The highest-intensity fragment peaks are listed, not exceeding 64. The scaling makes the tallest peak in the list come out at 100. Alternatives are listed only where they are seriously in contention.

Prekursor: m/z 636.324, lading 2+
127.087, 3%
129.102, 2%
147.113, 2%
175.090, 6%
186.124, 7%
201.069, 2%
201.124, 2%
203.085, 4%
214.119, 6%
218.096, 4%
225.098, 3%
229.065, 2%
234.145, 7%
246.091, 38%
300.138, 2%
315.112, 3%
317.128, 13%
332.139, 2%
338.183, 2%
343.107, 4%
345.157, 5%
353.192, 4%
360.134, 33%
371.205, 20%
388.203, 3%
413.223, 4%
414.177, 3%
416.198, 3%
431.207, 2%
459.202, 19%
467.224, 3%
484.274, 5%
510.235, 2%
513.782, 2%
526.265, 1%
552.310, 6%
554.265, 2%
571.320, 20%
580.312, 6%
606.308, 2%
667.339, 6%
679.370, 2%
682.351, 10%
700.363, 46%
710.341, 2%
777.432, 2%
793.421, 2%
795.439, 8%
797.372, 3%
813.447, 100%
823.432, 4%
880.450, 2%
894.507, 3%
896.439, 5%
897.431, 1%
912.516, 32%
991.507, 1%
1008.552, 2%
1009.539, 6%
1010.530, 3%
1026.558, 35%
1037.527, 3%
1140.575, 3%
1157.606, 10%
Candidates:
1. (carb)-AMNVIESLHSK [moderate]
Annotation:
127.087, 3% none
129.102, 2% y1-H2O
147.113, 2% y1
175.090, 6% none
186.124, 7% int NV-CO
201.069, 2% none
201.124, 2% int SL
203.085, 4% none
214.119, 6% int NV
218.096, 4% a2
225.098, 3% int HS
229.065, 2% none
234.145, 7% y2
246.091, 38% b2
300.138, 2% none
315.112, 3% none
317.128, 13% none
332.139, 2% a3
338.183, 2% int SLH
343.107, 4% b3-NH3
345.157, 5% int MNV
353.192, 4% y3-H2O
360.134, 33% b3
371.205, 20% y3
388.203, 3% none
413.223, 4% none
414.177, 3% none
416.198, 3% none
431.207, 2% a4
459.202, 19% b4
467.224, 3% int ESLH
484.274, 5% none
510.235, 2% none
513.782, 2% y9++
526.265, 1% none
552.310, 6% none
554.265, 2% none
571.320, 20% y5
580.312, 6% none
606.308, 2% none
667.339, 6% none
679.370, 2% none
682.351, 10% y6-H2O
700.363, 46% y6
710.341, 2% none
777.432, 2% none
793.421, 2% none
795.439, 8% y7-H2O
797.372, 3% none
813.447, 100% y7
823.432, 4% none
880.450, 2% none
894.507, 3% y8-H2O
896.439, 5% none
897.431, 1% none
912.516, 32% y8
991.507, 1% none
1008.552, 2% y9-H2O
1009.539, 6% y9-NH3
1010.530, 3% none
1026.558, 35% y9
1037.527, 3% none
1140.575, 3% y10-NH3
1157.606, 10% y10

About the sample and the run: Species in the dataset: Spodoptera frugiperda and Trichoplusia ni. The sample: strain: High Five; material: cells; extract: tryptic peptides, high pH reversed-phase prefractionated; method: MaxQuant Andromeda peak list, HCD FTMS. Proteins were proteolysed with trypsin. Fragment peaks have been charge-reduced to 1+ wherever their charge could be determined.